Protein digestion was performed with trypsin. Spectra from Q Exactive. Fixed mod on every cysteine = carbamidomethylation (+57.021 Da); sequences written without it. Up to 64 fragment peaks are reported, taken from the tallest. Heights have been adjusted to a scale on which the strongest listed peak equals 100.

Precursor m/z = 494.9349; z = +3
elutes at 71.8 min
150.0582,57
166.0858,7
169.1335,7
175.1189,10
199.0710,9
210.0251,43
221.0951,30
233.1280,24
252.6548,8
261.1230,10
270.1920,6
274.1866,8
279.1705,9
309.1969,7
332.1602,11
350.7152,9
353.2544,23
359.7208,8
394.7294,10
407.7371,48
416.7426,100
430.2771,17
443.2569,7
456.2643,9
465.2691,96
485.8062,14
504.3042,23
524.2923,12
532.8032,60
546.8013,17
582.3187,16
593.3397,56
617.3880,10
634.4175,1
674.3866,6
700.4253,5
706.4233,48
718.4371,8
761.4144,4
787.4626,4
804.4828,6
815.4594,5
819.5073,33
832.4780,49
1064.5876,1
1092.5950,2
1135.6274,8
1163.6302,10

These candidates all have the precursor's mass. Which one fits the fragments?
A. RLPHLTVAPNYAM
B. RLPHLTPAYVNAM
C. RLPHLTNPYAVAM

C, namely RLPHLTNPYAVAM.

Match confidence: high
Explained peaks: y1 = 150.0582 | b3-H2O²⁺ = 175.1189 | y2 = 221.0951 | internal-PY-CO = 233.1280 | b4²⁺ = 252.6548 | internal-PY = 261.1230 | b2 = 270.1920 | b5²⁺ = 309.1969 | internal-PYA = 332.1602 | b6-H2O²⁺ = 350.7152 | b6²⁺ = 359.7208 | b7-H2O²⁺ = 407.7371 | b7²⁺ = 416.7426 | b8-H2O²⁺ = 456.2643 | b8²⁺ = 465.2691 | b4 = 504.3042 | b9²⁺ = 546.8013 | b10²⁺ = 582.3187 | b5 = 617.3880 | b6-H2O = 700.4253 | b6 = 718.4371 | a7 = 804.4828 | b7-NH3 = 815.4594 | b7 = 832.4780 | b9 = 1092.5950 | b10 = 1163.6302